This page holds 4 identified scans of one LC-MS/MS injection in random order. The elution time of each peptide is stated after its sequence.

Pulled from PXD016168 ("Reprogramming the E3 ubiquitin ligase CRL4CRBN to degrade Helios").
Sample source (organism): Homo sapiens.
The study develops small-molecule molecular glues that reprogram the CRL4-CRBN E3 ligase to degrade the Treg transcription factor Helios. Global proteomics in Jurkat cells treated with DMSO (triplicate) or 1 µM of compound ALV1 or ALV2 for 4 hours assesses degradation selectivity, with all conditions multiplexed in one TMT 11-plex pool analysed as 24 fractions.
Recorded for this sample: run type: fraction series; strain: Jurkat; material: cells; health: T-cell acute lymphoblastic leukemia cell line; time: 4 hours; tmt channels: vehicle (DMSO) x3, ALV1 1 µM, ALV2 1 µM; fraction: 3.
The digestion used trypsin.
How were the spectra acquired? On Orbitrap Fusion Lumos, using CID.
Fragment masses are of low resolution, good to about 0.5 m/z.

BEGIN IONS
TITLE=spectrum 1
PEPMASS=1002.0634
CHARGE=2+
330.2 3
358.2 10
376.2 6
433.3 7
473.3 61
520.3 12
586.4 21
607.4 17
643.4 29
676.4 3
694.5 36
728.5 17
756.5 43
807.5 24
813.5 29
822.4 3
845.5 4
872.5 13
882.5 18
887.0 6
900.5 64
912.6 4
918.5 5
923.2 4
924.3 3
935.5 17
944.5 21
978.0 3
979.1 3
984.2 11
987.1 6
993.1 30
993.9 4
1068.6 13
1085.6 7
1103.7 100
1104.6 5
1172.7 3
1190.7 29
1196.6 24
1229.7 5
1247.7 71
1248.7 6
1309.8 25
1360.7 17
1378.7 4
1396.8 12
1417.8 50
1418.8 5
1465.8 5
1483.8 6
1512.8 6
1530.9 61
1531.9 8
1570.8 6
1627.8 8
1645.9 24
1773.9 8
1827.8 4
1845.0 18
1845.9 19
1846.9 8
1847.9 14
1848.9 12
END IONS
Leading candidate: [TMT6plex]-QDLGLGSPAQLSSSGK[TMT6plex]
ID confidence: 99%
Fragment assignments: 1103.7 y9, 1247.7 y11, 900.5 b7, 1530.9 y14, 473.3 b2, 1417.8 y13, 756.5 b5, 694.5 y5, 993.1 precursor-H2O(2+), 813.5 b6, 1190.7 y10, 643.4 b4, 1309.8 b11, 1196.6 b10, 1645.9 y15, 807.5 y6, 586.4 b3, 882.5 b7-H2O, 1360.7 y12, 935.5 y7, 607.4 y4, 728.5 a5, 1068.6 b9, 872.5 a7, 1396.8 b12, 520.3 y3, 358.2 b1, 1627.8 b15, 1531.9 y14 M+1, 433.3 y2, 1085.6 y9-H2O, 1248.7 y11 M+1, 376.2 y1, 1512.8 y14-H2O, 1483.8 b13, 1570.8 b14, 1229.7 y11-H2O, 1465.8 b13-H2O, 1104.6 y9 M+1, 918.5 y7-NH3, 1418.8 y13 M+1, 1378.7 b12-H2O, 1172.7 y10-H2O, 330.2 a1, 676.4 y5-H2O
RT: 86.0 min

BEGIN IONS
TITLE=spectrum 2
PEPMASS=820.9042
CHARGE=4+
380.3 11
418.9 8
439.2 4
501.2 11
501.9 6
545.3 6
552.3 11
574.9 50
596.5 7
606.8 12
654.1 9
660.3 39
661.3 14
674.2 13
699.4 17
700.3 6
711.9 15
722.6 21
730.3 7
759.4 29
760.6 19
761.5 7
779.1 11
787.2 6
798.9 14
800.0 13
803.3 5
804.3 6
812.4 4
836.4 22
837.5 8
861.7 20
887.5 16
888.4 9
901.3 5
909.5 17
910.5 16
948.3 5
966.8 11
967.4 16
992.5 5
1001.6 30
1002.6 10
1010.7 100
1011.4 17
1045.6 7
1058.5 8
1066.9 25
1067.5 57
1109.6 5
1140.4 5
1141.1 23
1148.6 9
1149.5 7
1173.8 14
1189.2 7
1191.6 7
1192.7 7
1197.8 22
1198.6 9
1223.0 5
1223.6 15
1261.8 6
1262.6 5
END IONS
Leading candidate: [TMT6plex]-SVEDVQNFLSDC[Carbamidomethyl]TIHDGAAGVHFIYTR
ID confidence: 99%
Fragment assignments: 1010.7 y18(2+), 574.9 b8(2+), 660.3 b4, 1001.6 b7 or y18-H2O(2+), 759.4 b5, 1066.9 y19(2+), 1197.8 y21(2+), 836.4 y6, 722.6 y13(2+), 861.7 b22(3+), 699.4 y5, 909.5 y16(2+), 967.4 y17(2+), 887.5 b6, 711.9 y19(3+), 661.3 b4 M+1, 798.9 y21(3+), 1173.8 b20(2+), 674.2 y18(3+), 606.8 y16(3+), 552.3 y4, 779.1 y14(2+), 1148.6 b8, 888.4 b6 M+1, 654.1 y12(2+), 418.9 y6(2+), 837.5 y6 M+1, 1149.5 b8 M+1, 596.5 y11(2+), 1191.6 y11, 700.3 y5 M+1, 545.3 b3, 992.5 y8, 1109.6 b18(2+), 1223.0 b21(2+), 439.2 y3
RT: 163.3 min

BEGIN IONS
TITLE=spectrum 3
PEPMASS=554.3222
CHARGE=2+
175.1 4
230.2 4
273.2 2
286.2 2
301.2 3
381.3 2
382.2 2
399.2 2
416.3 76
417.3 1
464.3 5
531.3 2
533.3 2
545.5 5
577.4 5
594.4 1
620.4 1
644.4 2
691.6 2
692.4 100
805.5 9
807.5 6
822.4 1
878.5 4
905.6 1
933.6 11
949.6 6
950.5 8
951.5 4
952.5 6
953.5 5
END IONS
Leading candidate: [TMT6plex]-AYLDLQR
ID confidence: 99%
Fragment assignments: 692.4 b4, 416.3 y3, 933.6 b6, 805.5 b5, 807.5 y6, 545.5 precursor-H2O(2+), 464.3 b2, 577.4 b3, 175.1 y1, 301.2 b1, 531.3 y4, 644.4 y5, 273.2 a1, 417.3 y3 M+1
RT: 47.2 min

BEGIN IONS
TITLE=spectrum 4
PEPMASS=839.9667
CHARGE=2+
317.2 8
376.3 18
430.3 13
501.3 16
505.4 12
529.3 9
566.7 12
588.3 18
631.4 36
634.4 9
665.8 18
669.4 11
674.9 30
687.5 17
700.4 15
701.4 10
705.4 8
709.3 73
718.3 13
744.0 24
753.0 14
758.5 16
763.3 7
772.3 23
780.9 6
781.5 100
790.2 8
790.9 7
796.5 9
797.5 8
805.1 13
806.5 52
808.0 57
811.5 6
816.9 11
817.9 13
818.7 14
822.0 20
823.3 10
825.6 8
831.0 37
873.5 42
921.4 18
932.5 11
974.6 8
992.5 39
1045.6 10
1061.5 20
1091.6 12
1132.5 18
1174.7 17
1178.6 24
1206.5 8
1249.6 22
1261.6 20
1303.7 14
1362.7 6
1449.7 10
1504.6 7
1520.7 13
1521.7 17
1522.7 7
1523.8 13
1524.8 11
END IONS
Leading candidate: [TMT6plex]-SIASVADTAEEK[TMT6plex]
ID confidence: 99%
Fragment assignments: 806.5 y5, 873.5 b7, 992.5 y7, 831.0 precursor-H2O(2+), 1178.6 y9, 1249.6 y10, 921.4 y6, 376.3 y1, 588.3 b4, 687.5 b5, 1174.7 b10, 501.3 b3, 758.5 b6, 1303.7 b11, 430.3 b2, 505.4 y2, 1091.6 y8, 669.4 b5-H2O, 1045.6 b9, 634.4 y3, 974.6 b8, 705.4 y4, 317.2 b1, 1362.7 y11
RT: 62.1 min